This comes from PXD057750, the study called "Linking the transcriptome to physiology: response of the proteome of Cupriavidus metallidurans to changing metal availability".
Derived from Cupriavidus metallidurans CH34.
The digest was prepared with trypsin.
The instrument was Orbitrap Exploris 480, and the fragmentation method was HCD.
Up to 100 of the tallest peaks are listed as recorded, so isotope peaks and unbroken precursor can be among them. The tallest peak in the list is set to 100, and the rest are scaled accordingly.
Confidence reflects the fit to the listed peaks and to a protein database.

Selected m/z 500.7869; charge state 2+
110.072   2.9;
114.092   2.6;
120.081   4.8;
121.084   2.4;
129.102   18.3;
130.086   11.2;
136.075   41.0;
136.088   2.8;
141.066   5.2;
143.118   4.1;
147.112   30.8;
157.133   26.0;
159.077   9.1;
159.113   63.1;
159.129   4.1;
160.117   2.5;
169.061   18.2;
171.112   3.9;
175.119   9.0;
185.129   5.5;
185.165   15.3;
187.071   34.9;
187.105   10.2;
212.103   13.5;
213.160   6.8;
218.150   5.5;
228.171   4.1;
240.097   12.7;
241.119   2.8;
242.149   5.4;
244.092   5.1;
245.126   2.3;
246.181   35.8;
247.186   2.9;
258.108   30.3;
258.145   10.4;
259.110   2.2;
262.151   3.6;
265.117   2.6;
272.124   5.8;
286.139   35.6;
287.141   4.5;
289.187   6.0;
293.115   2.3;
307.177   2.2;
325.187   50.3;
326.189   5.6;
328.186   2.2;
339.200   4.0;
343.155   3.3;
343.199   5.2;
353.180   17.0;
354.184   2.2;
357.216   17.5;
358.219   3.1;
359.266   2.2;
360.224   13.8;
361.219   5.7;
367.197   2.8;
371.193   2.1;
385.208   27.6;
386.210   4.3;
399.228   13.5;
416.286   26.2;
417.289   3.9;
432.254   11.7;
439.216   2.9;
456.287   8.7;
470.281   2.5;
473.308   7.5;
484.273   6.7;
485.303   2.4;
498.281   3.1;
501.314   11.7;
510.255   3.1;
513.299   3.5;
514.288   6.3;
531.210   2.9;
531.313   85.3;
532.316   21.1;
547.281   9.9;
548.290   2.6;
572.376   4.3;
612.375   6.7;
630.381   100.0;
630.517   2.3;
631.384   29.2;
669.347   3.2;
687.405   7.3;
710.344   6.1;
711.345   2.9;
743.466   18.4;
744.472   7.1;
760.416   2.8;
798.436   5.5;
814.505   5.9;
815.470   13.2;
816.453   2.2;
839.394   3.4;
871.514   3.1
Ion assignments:
y1 +K 147.112
y2 +V 246.181
y3 +I 359.266
y4 +G 416.286
y5 +N[+0.9840] 531.313
y6 +V 630.381
y7 +I 743.466
y8 +A 814.505
b2 +EG 187.071
b3 +A 258.108
b4 +I 371.193
y1-H2O 129.102
y1-NH3 130.086
y2-H2O 228.171
y5-NH3 514.288
y6-NH3(2+) 307.177
b2-H2O 169.061
b3-H2O 240.097
b4-H2O 353.180
a2 159.077
a4 343.199
internal GI-CO 143.118
internal AI-CO 157.133
internal GI 171.112
internal AI 185.129
internal IV-CO 185.165
internal IV 213.160
internal GAI 242.149
internal VN[+0.9840]G 272.124
internal N[+0.9840]GI 286.139
internal IVN[+0.9840] 328.186
internal IVN[+0.9840]G 385.208
y2+i 247.186
b3+i 259.110
internal N[+0.9840]GI+i 287.141
b4-H2O+i 354.184
internal IVN[+0.9840]G+i 386.210
y4+i 417.289
y5+i 532.316
y6+i 631.384
y7+i 744.472
Putative peptide: EGAIVN[+0.9840]GIVK (0.99)
Calculated monoisotopic mass: 999.5601 Da; From protein: 30S ribosomal protein S1 (rpsA, Q1LQG8); Residues: 196-205; Stretches of unproven order: E1-G2